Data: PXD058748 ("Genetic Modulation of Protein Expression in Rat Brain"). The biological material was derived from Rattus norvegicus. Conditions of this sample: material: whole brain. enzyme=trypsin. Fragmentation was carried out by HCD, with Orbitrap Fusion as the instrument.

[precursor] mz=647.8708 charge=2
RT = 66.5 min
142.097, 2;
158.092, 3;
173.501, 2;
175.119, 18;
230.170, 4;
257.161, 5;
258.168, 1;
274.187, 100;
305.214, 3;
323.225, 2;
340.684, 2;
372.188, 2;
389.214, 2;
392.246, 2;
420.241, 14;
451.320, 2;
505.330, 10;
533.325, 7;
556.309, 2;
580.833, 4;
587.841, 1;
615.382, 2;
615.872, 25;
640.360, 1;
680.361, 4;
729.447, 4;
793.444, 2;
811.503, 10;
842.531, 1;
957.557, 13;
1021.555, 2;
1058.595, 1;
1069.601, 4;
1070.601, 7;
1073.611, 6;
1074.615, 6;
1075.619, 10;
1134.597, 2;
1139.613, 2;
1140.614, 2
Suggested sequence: (tmtpro)-DIM(ox)LIDVR (prob. 99%)
Chemical formula: C50[13C]7H100N12[15N]2O17S; Theoretical neutral mass: 1293.7287 Da; Matched intensity: 78%; Observed mass: 1293.727 Da; Residues the ladder does not order: none
Peaks accounted for:
y(1)-NH3: 158.09
y(1): 175.12
y(2)-NH3: 257.16
y(2): 274.19
cleaved tag: 305.21
y(3)-NH3: 372.19
y(3): 389.21
a(1): 392.25
b(1): 420.24
a(2): 505.33
b(2): 533.33
y(5): 615.38
p-CH4SO^2: 615.87
b(3): 680.36
b(4)-CH4SO: 729.45
b(4): 793.44
y(7)-CH4SO: 811.50
b(5)-CH4SO: 842.53
b(6)-CH4SO: 957.56
b(6): 1021.56